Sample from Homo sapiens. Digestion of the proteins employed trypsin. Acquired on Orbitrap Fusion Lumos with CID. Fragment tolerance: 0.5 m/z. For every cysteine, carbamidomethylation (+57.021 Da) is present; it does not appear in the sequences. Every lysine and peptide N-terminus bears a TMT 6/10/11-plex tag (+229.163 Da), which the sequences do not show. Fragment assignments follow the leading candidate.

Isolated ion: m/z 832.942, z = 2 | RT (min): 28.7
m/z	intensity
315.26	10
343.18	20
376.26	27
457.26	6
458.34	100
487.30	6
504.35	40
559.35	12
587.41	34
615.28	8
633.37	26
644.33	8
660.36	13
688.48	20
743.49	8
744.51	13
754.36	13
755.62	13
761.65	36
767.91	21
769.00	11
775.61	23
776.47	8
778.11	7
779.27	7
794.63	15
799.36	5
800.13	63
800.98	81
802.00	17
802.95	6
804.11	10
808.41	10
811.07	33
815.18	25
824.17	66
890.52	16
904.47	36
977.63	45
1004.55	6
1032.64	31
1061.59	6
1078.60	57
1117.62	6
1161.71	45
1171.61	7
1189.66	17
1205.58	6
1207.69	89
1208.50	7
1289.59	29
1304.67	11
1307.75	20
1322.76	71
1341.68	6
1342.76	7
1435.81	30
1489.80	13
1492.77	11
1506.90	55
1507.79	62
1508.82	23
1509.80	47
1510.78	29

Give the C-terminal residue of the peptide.
K, lysine.

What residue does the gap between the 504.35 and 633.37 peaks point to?
They sit 129.02 apart, and that matches glutamate (E) (residue mass 129.04).

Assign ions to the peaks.
376.26 y1 +K | 504.35 y2 +Q | 633.37 y3 +E | 761.65 y4 +Q | 890.52 y5 +E | 977.63 y6 +S | 1078.60 y7 +T | 1207.69 y8 +E | 1322.76 y9 +D | 343.18 b1 +I | 458.34 b2 +D | 587.41 b3 +E | 688.48 b4 +T | 775.61 b5 +S | 904.47 b6 +E | 1032.64 b7 +Q | 1161.71 b8 +E | 1289.59 b9 +Q | 487.30 y2-NH3 | 615.28 y3-H2O | 743.49 y4-H2O | 744.51 y4-NH3 | 1061.59 y7-NH3 | 1189.66 y8-H2O | 1304.67 y9-H2O | 315.26 a1 | 559.35 a3 | 660.36 a4 | 1004.55 a7 | 824.17 prec-H2O²⁺ | 776.47 b5 M+1 | 1208.50 y8 M+1

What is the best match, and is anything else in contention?
IDETSEQEQK 99%

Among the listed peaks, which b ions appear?
b1, b2, b3, b4, b5, b6, b7, b8 and b9.

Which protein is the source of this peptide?
52 kDa repressor of the inhibitor of the protein kinase (THAP12, O43422), residues 119 to 128.

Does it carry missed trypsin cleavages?
Zero.